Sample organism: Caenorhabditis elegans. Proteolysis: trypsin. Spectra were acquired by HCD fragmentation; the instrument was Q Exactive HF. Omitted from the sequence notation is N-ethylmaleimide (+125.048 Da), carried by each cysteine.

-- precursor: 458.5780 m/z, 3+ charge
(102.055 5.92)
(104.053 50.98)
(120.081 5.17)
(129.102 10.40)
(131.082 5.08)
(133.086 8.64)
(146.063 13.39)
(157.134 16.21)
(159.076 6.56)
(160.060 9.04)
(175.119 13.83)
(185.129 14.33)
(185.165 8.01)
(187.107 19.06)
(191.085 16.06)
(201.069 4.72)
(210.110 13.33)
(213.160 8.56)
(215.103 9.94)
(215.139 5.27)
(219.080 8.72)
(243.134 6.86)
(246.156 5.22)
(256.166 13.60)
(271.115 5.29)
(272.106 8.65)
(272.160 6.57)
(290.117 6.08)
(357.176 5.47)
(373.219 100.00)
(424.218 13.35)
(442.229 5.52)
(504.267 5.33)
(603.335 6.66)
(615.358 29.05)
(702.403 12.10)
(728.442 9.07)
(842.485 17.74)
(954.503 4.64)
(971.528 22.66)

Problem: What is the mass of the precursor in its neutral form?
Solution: M = (m/z − 1.00728) × 3 = 1372.712 Da.

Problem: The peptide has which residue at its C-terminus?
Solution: Arginine, symbol R.

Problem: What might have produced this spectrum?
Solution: MSAIENLK[GG]PTR
Certainty: confident

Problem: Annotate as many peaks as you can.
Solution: y3 (373.219); immonium M (104.053); y4 (615.358); y7 (971.528); y6 (842.485); internal-AI-CO (157.134); a2 (191.085); internal-AI (185.129); y1 (175.119); y5 (728.442); b2 (219.080); b3-H2O (272.106); internal-IE (243.134); internal-SAI (272.160); internal-SA (159.076); b3 (290.117); immonium E (102.055); internal-IEN (357.176); internal-IE-CO (215.139); internal-SA-CO (131.082); b2-H2O (201.069); y7-NH3 (954.503)

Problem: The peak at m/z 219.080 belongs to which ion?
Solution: Assignment for m/z 219.080: b2, i.e. the first 2 residues (MS), charge 1+.

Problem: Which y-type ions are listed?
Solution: y1, y3, y4, y5, y6 and y7.